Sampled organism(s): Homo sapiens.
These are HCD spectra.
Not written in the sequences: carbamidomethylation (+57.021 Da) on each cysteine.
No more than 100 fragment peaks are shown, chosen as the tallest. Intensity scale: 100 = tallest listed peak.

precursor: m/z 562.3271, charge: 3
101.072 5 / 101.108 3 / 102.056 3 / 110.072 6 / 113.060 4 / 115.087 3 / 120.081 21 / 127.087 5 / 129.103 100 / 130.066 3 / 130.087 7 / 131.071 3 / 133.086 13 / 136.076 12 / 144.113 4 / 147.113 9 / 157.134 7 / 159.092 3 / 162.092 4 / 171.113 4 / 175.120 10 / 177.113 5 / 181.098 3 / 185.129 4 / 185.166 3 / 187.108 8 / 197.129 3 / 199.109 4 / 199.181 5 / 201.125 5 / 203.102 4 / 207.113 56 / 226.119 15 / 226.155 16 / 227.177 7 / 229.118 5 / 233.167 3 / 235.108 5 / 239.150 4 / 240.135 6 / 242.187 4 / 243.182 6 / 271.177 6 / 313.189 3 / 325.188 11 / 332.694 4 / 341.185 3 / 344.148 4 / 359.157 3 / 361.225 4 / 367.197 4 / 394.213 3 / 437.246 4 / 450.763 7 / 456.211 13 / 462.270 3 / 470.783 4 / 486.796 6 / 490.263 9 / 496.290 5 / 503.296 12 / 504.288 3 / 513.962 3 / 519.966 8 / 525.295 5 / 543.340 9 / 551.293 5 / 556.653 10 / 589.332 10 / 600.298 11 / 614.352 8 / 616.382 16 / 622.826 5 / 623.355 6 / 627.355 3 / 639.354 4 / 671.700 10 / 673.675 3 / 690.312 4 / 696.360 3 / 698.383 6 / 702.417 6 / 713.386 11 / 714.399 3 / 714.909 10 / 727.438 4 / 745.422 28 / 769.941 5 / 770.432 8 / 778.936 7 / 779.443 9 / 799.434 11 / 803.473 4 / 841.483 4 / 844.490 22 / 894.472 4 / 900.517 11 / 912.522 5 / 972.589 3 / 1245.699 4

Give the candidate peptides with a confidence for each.
KQLDDLKVELSQLR
Assignment confidence: 0.99
Competing matches: none found

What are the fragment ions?
immonium Q at 101.072 | a1 at 101.108 | immonium E at 102.056 | y1 at 175.120 | b3-NH3^2+ at 177.113 | b2-H2O at 239.150 | b2-NH3 at 240.135 | y2-NH3 at 271.177 | int LDD at 344.148 | b8-NH3^2+ at 462.270 | b8^2+ at 470.783 | y8^2+ at 486.796 | y4 at 503.296 | y9^2+ at 543.340 | prec-NH3^3+ at 556.653 | b5 at 600.298 | y5 at 616.382 | b6-NH3 at 696.360 | b6 at 713.386 | y12^2+ at 714.909 | y6 at 745.422 | y13-H2O^2+ at 769.941 | y13-NH3^2+ at 770.432 | y13^2+ at 778.936 | y13^2+ M+1 at 779.443 | b7 at 841.483 | y7 at 844.490 | y8 at 972.589